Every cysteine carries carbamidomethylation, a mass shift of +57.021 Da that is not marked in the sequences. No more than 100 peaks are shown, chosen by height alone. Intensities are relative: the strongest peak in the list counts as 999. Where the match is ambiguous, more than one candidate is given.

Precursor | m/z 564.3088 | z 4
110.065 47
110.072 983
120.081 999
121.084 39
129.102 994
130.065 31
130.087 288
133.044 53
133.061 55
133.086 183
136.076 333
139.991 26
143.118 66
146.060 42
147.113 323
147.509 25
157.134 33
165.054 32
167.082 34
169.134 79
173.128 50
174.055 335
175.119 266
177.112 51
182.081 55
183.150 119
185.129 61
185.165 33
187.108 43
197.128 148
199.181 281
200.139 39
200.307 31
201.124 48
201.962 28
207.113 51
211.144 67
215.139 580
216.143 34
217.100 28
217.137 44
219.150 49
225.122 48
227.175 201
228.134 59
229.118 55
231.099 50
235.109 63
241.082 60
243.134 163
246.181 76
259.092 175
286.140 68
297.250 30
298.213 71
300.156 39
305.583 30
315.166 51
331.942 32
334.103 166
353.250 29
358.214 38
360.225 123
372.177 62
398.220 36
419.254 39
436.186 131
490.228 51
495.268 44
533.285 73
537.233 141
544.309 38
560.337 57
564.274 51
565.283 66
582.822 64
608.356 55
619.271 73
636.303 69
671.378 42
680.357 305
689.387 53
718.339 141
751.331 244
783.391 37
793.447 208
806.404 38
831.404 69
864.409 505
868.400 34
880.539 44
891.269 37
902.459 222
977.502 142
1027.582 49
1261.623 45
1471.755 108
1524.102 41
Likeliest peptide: LEELGLKPLFHILDVTCEK
P(correct): 99%
Mods: only the fixed ones; Precursor mass error: -0.8 ppm; Share of listed intensity explained: 60%; Cleavages seen: 11 of 18; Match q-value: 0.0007; Protein: Carbonyl reductase [NADPH] 1-like (LOC118273523, A0A2H1WXI4); Protein positions: 48-66; Protein's organism: Spodoptera frugiperda; Residues whose order the peaks leave open: L1-E2, L4-K7, P8-L9, F10-H11, C17-E18
Marked peaks:
ion	m/z
imm F	120.081
y1-H2O	129.102
imm H	110.072
a2	215.139
y7	864.409
y1	147.113
y1-NH3	130.087
internal-IL-CO	199.181
y6	751.331
internal-IL	227.175
internal-EE	259.092
b2	243.134
y8	977.502
y4	537.233
y3	436.186
internal-PL-CO	183.150
y12	1471.755
y5-NH3	619.271
y5	636.303
internal-PL	211.144
b3	372.177
internal-EE-H2O	241.082
internal-LD	229.118
internal-PLFHI	608.356
imm C(cam)	133.044
internal-VT-CO	173.128
internal-EE-CO	231.099
b2-H2O	225.122
internal-VT	201.124
y10	1261.623
internal-PLFH	495.268
internal-ELG	300.156
imm F iso1	121.084
internal-PLF	358.214
internal-LFH	398.220
a2 iso1	216.143

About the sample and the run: Organisms in this study: Spodoptera frugiperda and Trichoplusia ni. The sample: strain: Sf21; material: cells; extract: tryptic peptides, high pH reversed-phase prefractionated; method: MaxQuant Andromeda peak list, HCD FTMS. Protease used: trypsin. These are deconvoluted peaks, so an ion of higher charge, the precursor included, can appear at its 1+ m/z.